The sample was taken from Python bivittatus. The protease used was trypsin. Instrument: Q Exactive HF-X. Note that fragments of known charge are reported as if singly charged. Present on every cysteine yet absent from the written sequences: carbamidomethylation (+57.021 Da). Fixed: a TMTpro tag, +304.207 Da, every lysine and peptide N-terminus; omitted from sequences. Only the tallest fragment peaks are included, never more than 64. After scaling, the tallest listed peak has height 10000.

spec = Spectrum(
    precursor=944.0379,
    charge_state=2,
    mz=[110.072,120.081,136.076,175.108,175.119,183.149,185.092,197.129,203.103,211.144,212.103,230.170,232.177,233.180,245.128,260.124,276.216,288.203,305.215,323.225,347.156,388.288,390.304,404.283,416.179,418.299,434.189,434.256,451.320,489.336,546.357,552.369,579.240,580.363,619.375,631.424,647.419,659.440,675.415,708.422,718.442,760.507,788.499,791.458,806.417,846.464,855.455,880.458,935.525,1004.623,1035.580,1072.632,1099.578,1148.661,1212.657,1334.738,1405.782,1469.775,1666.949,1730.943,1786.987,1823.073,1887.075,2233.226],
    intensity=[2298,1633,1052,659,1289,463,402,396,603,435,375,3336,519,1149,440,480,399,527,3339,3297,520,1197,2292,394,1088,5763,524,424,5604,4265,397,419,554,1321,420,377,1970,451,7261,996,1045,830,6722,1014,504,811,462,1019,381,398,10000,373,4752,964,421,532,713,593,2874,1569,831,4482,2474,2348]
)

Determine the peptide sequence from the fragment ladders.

The uncharged mass of the precursor at m/z 944.0379 (2+) is 1886.061 Da.

y series, C-terminal end first, starting from the mass of water plus a proton (19.018):
y1 451.320: +432.302 = K(+304.21)
y2 580.363: +129.043 = E
y3 708.422: +128.059 = Q
y4 855.455: +147.033 = M(+15.99)
y6 1099.578: +244.123 = maybe F + P, or L/I + M; order not shown
y7 1212.657: +113.079 = L/I
y9 1469.775: +257.118 = maybe A + W, or E + Q; order not shown
MH+ exceeds the last y ion by 417.29, corresponding to L/I with the terminal +304.21

From the N-terminus, the b series, with one proton (1.007) as its origin:
b1 418.299: +417.292 = L/I with the terminal +304.21
b2 489.336: +71.037 = A
b3 675.415: +186.079 = W
b4 788.499: +113.084 = L/I

The steps fix LAWL[244.123]M(+15.99)QEK, where a mass stands for residues that they leave open. Mass does not tell L from I, so L stands for either.

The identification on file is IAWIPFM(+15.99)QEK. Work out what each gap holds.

244.123 = PF (calculated 244.121)
Whole peptide: calculated 1886.062 Da, measured 1886.061.

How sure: confident, 99%
Interpreted peaks: imm(F) (120.081), int IP-CO (183.149), int IP (211.144), int PF (245.128), whole tag (305.215), a1 (390.304), b1 (418.299), y1 (451.320), b2 (489.336), y2 (580.363), a3 (647.419), b3 (675.415), y3 (708.422), a4 (760.507), b4 (788.499), y4-CH4SO (791.458), y4 (855.455), prec-NH3++ (935.525), y6-CH4SO (1035.580), y6 (1099.578), y7-CH4SO (1148.661), y7 (1212.657), y8-CH4SO (1334.738), y9-CH4SO (1405.782), y9 (1469.775), prec (1887.075)